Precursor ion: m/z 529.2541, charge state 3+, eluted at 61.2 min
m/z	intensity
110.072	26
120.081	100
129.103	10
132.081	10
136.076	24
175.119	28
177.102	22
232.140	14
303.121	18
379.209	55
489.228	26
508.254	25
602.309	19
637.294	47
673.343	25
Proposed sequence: (+57.02)-FFHLAFEEEFGR [moderate, 70%]; else FFH(+57.02)LAFEEEFGR [very low, 5%]
Same sequence; the site is what is uncertain.
Peak labels (first sequence): Imm-H at 110.07, Imm-F at 120.08, y1 at 175.12, a1 at 177.10, y2 at 232.14, y3 at 379.21, b3 at 489.23, y4 at 508.25, b4 at 602.31, y5 at 637.29, b5 at 673.34

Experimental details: The biological source of the sample is Homo sapiens. Conditions of this sample: strain: HEK293T; material: cells; treatment: paclitaxel (mitotic arrest); time: mitosis; medium: DMEM with 10% fetal bovine serum; extract: anti-FLAG immunoprecipitation, in-gel digest. Digested with trypsin. The instrument in this experiment was Q Exactive HF; ions were fragmented by HCD.